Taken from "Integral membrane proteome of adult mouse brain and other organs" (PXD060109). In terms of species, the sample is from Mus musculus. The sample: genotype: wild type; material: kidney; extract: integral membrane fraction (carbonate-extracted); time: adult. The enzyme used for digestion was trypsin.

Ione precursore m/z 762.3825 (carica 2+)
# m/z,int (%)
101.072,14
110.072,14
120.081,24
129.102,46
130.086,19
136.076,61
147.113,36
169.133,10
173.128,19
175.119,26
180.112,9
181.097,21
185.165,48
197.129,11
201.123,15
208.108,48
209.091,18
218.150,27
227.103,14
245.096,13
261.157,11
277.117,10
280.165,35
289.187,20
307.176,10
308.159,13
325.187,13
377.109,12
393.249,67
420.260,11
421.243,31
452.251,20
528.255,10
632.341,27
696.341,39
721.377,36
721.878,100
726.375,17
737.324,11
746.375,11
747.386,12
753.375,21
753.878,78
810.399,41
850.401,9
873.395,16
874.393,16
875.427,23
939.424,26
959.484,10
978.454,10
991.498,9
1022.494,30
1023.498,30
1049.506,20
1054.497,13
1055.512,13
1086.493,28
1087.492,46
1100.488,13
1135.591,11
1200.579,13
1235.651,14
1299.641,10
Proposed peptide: QPVIFENPM(ox)YAAK (prob. 0.99)
Modified residues: oxidation on M9; Elemental formula: C70H106N16O20S; Error: +0.9 ppm; Share of listed intensity explained: 47%; Bond coverage: 8 of 12; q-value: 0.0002; Measured neutral mass: 1522.750 Da; Residues the ladder does not order: Q1-V3, E6-N7, P8-M9
Fragment matches: 101.072 = a1; 120.081 = immonium F; 129.102 = y1-H2O; 130.086 = y1-NH3; 136.076 = immonium Y; 147.113 = y1; 169.133 = internal-PV-CO; 197.129 = internal-PV; 201.123 = y2-NH3; 208.108 = b2-H2O; 209.091 = b2-NH3; 218.150 = y2; 245.096 = internal-PM(ox); 277.117 = internal-FE; 289.187 = y3; 307.176 = b3-H2O; 308.159 = b3-NH3; 325.187 = b3; 420.260 = b4-H2O; 421.243 = b4-NH3; 452.251 = y4; 632.341 = y6-CH4SO; 696.341 = y6; 753.375 = precursor-H2O(2+); 875.427 = y8-CH4SO; 939.424 = y8; 1022.494 = y9-CH4SO; 1023.498 = y9-CH4SO iso1; 1054.497 = b9-H2O; 1086.493 = y9